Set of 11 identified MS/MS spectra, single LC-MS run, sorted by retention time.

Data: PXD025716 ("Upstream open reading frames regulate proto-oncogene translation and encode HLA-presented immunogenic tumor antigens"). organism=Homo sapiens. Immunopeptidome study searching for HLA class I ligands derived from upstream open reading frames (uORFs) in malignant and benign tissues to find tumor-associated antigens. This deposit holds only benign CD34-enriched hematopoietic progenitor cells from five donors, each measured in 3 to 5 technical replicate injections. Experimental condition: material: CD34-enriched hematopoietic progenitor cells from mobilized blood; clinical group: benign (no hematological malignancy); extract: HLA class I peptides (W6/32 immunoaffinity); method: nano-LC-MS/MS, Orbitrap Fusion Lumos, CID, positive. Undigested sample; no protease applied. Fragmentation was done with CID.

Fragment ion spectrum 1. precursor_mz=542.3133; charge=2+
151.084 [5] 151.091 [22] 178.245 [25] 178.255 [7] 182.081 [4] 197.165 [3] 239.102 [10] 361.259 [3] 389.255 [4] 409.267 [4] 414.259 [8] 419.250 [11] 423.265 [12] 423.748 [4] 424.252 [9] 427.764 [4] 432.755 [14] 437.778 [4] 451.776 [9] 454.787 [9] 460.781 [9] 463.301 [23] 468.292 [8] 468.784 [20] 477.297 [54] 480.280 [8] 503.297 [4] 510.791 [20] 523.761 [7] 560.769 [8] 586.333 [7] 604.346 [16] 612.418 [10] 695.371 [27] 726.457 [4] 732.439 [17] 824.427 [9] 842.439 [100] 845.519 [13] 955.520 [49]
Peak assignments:
m/z 842.44: y7+
m/z 955.52: y8+
m/z 695.37: y6+
m/z 732.44: b6+
m/z 604.35: b5+
m/z 845.52: b7+
m/z 423.27: b7++
m/z 239.10: y2+
m/z 824.43: y7-H2O+
m/z 451.78: b8++
m/z 414.26: b7-H2O++
m/z 480.28: y4+
m/z 586.33: b5-H2O+
m/z 389.26: b3+
m/z 182.08: y1+
m/z 361.26: a3+
Best candidate: KIFSQKLGY
P(correct): 0.99

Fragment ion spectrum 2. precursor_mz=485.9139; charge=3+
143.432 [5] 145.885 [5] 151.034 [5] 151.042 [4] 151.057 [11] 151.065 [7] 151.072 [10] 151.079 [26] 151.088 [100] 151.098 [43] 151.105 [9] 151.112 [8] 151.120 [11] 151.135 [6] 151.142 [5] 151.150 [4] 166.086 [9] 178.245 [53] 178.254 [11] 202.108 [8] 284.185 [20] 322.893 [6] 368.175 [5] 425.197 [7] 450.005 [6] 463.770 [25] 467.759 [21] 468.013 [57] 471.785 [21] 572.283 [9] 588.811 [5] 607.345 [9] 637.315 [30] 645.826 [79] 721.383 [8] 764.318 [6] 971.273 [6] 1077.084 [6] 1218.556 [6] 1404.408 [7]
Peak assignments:
m/z 645.83: b10++
m/z 637.32: b10-NH3++
m/z 607.35: y5+
m/z 572.28: b4+
m/z 166.09: y1+
m/z 721.38: y6+
m/z 425.20: b6++
m/z 368.18: b5++
Best candidate: KQWEYNEKLAF
P(correct): 0.90

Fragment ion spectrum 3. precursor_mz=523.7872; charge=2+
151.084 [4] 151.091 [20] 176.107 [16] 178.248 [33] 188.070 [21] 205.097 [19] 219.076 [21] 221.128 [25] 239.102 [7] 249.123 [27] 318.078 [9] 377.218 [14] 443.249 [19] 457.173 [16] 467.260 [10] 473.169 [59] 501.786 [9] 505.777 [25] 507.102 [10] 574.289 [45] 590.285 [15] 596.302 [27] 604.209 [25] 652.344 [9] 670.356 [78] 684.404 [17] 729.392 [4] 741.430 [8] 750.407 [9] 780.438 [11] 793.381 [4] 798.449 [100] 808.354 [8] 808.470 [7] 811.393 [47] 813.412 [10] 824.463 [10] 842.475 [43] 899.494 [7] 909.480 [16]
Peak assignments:
m/z 798.45: y7+
m/z 670.36: y6+
m/z 842.48: b8+
m/z 249.12: b2+
m/z 221.13: a2+
m/z 205.10: y1+
m/z 684.40: b6+
m/z 377.22: b3+
m/z 780.44: y7-H2O+
m/z 824.46: b8-H2O+
m/z 652.34: y6-H2O+
m/z 741.43: b7+
m/z 899.49: y8+
Best candidate: FTKPPIGTW
P(correct): 0.99
Likely also present: VTEIMSM(ox)GY, charge 2, m/z 523.73; its peaks: y2+ 239.10, b4+ 443.25, y4+ 473.17, b5+ 574.29, y5+ 604.21, b7+ 808.35

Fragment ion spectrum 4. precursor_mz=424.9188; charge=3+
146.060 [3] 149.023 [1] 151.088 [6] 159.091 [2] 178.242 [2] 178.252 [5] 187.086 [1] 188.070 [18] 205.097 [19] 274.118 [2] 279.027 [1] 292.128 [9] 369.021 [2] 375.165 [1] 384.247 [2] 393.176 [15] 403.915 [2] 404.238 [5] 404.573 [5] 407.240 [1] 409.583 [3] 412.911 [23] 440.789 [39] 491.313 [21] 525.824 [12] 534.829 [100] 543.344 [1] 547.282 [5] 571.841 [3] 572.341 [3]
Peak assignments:
m/z 534.83: b9++
m/z 440.79: b7++
m/z 491.31: b8++
m/z 205.10: y1+
m/z 393.18: y3+
m/z 525.82: b9-H2O++
m/z 292.13: y2+
m/z 159.09: imm. W
m/z 274.12: y2-H2O+
m/z 384.25: b6++
m/z 187.09: y1-H2O+
m/z 375.17: y3-H2O+
Best candidate: RLVERILTSW
P(correct): 0.90

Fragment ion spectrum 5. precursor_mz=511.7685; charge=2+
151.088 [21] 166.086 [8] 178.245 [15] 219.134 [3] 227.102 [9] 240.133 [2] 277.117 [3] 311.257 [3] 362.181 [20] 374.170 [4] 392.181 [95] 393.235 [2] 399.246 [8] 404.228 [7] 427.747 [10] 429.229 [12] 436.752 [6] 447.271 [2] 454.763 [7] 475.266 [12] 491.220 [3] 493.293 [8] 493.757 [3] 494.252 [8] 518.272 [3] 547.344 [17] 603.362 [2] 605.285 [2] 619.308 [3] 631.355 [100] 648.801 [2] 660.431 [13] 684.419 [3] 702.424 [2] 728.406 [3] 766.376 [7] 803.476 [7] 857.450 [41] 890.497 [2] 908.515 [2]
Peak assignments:
m/z 631.36: b6+
m/z 392.18: y3+
m/z 857.45: b8+
m/z 429.23: b8++
m/z 227.10: internal-PE
m/z 166.09: y1+
m/z 404.23: b3+
m/z 766.38: y7+
m/z 374.17: y3-H2O+
m/z 728.41: b7+
m/z 277.12: y2-H2O+
m/z 619.31: y6+
m/z 518.27: b5+
m/z 603.36: a6+
m/z 240.13: b2-NH3+
Best candidate: KQFGGLPEF
P(correct): 0.99

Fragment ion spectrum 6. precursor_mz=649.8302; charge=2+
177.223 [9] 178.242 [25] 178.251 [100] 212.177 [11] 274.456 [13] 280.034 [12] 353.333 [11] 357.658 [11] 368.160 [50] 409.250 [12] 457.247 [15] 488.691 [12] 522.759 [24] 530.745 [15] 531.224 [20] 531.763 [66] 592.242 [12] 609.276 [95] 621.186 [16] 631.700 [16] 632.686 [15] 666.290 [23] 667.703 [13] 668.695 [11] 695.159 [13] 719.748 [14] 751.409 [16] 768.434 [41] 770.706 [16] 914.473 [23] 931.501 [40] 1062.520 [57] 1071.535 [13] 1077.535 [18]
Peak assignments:
m/z 368.16: y2+
m/z 768.43: b7+
m/z 931.50: b8+
m/z 914.47: b8-NH3+
m/z 531.22: y3+
m/z 1077.54: b9-NH3+
m/z 751.41: b7-NH3+
m/z 457.25: b8-H2O++
m/z 1071.54: y8+
Best candidate: QVAERALYYW
P(correct): 0.90

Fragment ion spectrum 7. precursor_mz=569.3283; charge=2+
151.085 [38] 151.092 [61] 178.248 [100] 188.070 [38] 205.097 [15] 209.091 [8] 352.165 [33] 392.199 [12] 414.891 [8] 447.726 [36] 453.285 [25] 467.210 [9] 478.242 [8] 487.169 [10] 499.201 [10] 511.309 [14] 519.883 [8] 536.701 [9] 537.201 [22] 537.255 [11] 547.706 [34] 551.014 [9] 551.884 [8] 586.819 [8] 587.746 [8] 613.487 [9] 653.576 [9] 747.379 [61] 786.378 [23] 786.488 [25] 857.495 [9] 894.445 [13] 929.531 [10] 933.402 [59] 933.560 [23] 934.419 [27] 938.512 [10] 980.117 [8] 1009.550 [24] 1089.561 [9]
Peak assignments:
m/z 352.17: y2+
m/z 786.49: b7+
m/z 1009.55: y8+
m/z 933.56: b8+
m/z 205.10: y1+
m/z 938.51: y7+
Best candidate: KALKMTIFW
P(correct): 0.99

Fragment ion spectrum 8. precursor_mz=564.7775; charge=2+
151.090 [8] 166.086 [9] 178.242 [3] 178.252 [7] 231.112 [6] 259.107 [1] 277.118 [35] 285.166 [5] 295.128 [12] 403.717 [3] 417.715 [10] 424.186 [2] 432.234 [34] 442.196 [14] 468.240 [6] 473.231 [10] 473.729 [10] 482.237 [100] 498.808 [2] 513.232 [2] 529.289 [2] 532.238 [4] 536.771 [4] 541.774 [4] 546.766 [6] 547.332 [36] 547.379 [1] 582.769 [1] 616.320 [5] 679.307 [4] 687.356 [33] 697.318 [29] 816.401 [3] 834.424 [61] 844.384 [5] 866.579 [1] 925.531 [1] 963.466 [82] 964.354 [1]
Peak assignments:
m/z 482.24: b8++
m/z 963.47: b8+
m/z 834.42: b7+
m/z 277.12: y2-H2O+
m/z 432.23: b3+
m/z 687.36: b6+
m/z 697.32: y6+
m/z 442.20: y3+
m/z 295.13: y2+
m/z 473.73: b8-NH3++
m/z 473.23: b8-H2O++
m/z 417.72: b7++
m/z 166.09: y1+
m/z 844.38: y7+
m/z 285.17: b2+
m/z 616.32: b5+
m/z 532.24: internal-PSAFE
m/z 679.31: y6-H2O+
m/z 424.19: y3-H2O+
m/z 513.23: y4+
m/z 529.29: b4+
Best candidate: RQFPSAFEF
P(correct): 0.99

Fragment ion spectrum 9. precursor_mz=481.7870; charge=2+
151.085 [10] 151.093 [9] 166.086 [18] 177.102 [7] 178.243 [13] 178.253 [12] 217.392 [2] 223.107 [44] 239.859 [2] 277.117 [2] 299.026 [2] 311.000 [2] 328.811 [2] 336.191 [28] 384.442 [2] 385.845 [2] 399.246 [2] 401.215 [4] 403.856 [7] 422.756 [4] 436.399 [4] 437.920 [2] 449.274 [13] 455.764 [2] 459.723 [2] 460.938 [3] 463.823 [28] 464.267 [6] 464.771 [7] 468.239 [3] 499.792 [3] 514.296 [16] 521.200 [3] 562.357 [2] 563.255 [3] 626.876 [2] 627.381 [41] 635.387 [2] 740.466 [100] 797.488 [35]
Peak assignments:
m/z 740.47: b7+
m/z 223.11: y2+
m/z 627.38: b6+
m/z 797.49: b8+
m/z 336.19: y3+
m/z 166.09: y1+
m/z 514.30: b5+
m/z 449.27: y4+
m/z 401.22: b4+
m/z 562.36: y5+
m/z 399.25: b8++
Best candidate: KASNLLLGF
P(correct): 0.99

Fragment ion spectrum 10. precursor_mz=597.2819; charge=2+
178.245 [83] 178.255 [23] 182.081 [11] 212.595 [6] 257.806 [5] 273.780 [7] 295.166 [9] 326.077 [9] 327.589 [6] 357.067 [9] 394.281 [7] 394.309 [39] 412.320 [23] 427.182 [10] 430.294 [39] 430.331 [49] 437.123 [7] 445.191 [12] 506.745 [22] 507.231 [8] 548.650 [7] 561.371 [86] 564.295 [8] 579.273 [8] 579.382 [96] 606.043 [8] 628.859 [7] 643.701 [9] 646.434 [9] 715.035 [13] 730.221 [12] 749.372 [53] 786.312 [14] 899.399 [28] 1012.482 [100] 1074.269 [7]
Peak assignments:
m/z 1012.48: b9+
m/z 749.37: y6+
m/z 899.40: b8+
m/z 786.31: b7+
m/z 445.19: b4+
m/z 182.08: y1+
m/z 427.18: b4-H2O+
m/z 295.17: y2+
Best candidate: ESDLPDELLY
P(correct): 0.90

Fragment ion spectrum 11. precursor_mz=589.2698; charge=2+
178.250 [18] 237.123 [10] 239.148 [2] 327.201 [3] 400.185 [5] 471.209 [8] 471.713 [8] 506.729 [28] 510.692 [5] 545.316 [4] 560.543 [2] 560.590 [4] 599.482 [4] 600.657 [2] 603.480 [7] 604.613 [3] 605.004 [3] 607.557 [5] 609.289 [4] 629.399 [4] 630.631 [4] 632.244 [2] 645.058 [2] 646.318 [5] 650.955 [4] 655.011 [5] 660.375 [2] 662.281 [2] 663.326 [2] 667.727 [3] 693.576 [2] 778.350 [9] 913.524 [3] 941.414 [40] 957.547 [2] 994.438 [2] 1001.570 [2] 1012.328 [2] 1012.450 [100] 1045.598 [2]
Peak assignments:
m/z 1012.45: b8+
m/z 941.41: b7+
m/z 506.73: b8++
m/z 237.12: y2+
m/z 778.35: b6+
m/z 471.71: b7++ isotope
m/z 471.21: b7++
m/z 400.19: y3+
m/z 662.28: y5+
m/z 663.33: b5+
m/z 994.44: b8-H2O+
Best candidate: (pyro)-QTFRFDYAF
P(correct): 0.99